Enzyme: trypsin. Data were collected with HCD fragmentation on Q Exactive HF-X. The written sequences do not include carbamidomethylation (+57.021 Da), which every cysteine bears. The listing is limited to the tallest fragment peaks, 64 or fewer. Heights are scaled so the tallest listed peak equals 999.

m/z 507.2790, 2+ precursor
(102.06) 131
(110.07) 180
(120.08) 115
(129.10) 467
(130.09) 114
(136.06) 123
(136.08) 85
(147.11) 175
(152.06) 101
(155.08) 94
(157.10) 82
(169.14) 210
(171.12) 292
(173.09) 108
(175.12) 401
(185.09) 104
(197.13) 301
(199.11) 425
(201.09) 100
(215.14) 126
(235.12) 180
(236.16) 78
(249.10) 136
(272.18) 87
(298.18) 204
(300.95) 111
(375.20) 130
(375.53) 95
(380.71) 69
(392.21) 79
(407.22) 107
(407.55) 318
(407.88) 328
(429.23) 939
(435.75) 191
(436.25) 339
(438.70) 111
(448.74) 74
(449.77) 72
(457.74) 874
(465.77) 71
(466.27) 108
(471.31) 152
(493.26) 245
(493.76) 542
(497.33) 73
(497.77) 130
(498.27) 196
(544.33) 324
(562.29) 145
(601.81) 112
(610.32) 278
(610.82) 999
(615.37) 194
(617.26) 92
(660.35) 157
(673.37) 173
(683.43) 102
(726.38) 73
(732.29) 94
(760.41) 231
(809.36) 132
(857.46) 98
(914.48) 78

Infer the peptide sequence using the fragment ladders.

For precursor m/z 507.2790 and charge 2+: neutral mass 1012.543 Da.

Here is the y series, read from the C-terminus and starting from water plus a proton (19.018):
y1 175.12: +156.10 = R
y2 272.18: +97.06 = P
y 544.33: +272.15 = an unread stretch
y 673.37: +129.04 = E
y 760.41: +87.04 = S
y 857.46: +97.05 = P
y 914.48: +57.02 = G
Between the last y ion and the whole peptide (MH+): 99.07 = V

From these steps alone: VGPSE[gap 272.15]PR.

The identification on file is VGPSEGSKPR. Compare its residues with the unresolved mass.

272.15 Da is GSK, whose residues add up to 272.148.
Calculated mass 1012.530 Da; observed 1012.543 Da.

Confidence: 99%
Peak annotations: y(1) at 175.12; y(2) at 272.18; y(5) at 544.33; y(6) at 673.37; y(7) at 760.41; y(7)++ at 380.71; y(8) at 857.46; y(8)++ at 429.23; y(9) at 914.48; y(9)++ at 457.74; b(2) at 157.10; y(9)-H2O++ at 448.74; a(2) at 129.10; precursor-H2O++ at 498.27; E immonium at 102.06